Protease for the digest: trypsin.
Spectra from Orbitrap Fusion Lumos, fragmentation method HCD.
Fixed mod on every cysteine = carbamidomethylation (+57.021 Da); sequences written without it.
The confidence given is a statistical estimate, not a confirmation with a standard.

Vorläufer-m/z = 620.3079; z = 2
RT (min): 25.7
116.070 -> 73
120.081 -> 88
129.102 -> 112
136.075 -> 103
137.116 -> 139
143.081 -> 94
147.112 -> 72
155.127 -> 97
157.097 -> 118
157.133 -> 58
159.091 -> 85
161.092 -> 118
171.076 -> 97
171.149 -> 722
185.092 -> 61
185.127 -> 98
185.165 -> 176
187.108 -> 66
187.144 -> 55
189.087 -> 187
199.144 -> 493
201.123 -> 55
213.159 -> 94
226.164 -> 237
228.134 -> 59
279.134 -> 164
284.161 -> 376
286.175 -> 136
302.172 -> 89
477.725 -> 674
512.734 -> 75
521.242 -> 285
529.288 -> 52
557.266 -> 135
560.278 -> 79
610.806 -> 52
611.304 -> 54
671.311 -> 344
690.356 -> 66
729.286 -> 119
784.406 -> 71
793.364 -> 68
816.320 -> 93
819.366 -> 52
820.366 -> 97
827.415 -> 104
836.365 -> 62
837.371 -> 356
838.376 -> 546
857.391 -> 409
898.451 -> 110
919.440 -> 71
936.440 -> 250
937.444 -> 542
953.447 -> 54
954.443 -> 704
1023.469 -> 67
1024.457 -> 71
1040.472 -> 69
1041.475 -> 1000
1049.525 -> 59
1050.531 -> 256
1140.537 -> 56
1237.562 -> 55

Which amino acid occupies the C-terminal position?
Lysine (K).

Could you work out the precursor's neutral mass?
1238.601 Da, from (m/z − 1.00728) × 2.

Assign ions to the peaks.
155.127,y1 +K(+8.01)
226.164,y2 +A
557.266,y5 +SED
279.134,y5²⁺
671.311,y6 +N
857.391,y7 +W
954.443,y8 +P
477.725,y8²⁺
1041.475,y9 +S
521.242,y9²⁺
1140.537,y10 +V
199.144,b2 +VV
286.175,b3 +S
137.116,y1-H2O
936.440,y8-H2O
1023.469,y9-H2O
1024.457,y9-NH3
512.734,y9-NH3²⁺
171.149,a2
611.304,precursor-H2O²⁺
157.097,int. SP-CO
185.092,int. SP
187.108,int. VS
284.161,int. VSP
729.286,int. PWNSED
159.091,immonium W

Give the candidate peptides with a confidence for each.
VVSPWNSEDAK(+8.01) (0.99)